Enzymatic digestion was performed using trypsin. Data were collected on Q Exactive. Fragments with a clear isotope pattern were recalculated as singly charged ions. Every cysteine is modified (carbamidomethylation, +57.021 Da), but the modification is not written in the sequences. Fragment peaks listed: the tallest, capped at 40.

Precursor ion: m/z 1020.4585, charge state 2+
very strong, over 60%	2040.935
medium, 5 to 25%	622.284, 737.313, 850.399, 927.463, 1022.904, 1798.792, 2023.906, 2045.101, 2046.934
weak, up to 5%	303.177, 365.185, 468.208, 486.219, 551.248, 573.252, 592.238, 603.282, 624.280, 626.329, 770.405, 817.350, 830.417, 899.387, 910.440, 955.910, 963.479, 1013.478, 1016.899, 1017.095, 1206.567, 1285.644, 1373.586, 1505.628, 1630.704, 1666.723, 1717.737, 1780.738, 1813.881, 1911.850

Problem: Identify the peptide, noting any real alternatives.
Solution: ELGGESNFGDALLDAGESMK
Confidence: 0.99

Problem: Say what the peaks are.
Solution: {"y3+": 365.185, "b5-H2O+": 468.208, "b5+": 486.219, "y5+": 551.248, "b6+": 573.252, "y6+": 622.284, "y7+": 737.313, "y8+": 850.399, "y9+": 963.479, "y12+": 1206.567, "y16-NH3+": 1666.723}